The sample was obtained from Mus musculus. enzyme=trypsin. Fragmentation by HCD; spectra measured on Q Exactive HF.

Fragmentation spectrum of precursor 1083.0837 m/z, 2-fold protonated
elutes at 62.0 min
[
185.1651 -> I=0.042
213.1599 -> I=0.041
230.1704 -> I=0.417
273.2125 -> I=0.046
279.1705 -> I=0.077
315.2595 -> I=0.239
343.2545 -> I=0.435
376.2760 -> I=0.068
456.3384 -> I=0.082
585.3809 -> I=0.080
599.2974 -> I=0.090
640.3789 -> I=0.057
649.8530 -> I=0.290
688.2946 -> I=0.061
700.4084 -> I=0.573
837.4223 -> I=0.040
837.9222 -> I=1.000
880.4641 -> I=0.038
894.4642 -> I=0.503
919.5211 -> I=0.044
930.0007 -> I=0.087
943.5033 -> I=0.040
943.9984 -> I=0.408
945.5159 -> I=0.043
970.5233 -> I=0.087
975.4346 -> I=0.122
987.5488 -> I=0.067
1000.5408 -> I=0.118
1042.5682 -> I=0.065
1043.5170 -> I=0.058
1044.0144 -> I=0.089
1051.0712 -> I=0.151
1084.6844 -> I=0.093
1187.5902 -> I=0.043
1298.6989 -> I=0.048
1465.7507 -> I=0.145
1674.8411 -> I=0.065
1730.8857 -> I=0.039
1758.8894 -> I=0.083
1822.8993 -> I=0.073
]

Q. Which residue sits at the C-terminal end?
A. That is phenylalanine (F).

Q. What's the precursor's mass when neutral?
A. The expression (m/z − 1.00728) × 2 evaluates to 2164.153 Da.

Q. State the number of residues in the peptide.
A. 16 residues long.

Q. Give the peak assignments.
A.
b12(2+) 837.9222
b4 700.4084
b13(2+) 894.4642
b1 343.2545
intact tag 230.1704
b14(2+) 943.9984
b9(2+) 649.8530
a1 315.2595
y12 1465.7507
b15(2+) 1000.5408
b6-NH3 970.5233
b2 456.3384
b3 585.3809
y2 279.1705
y15 1822.8993
b6 987.5488
b12 1674.8411
internal-PVDNFD 688.2946
b9 1298.6989
internal-LV-CO 185.1651
internal-LV 213.1599

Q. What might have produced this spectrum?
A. [+229.1629]-ILEDMRPVDNFDLVLF
P(correct): 99%

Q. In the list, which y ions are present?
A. y2, y12 and y15.

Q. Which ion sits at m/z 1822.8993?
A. m/z 1822.8993 is identified as y15, representing the last 15 residues (LEDMRPVDNFDLVLF), charge 1+.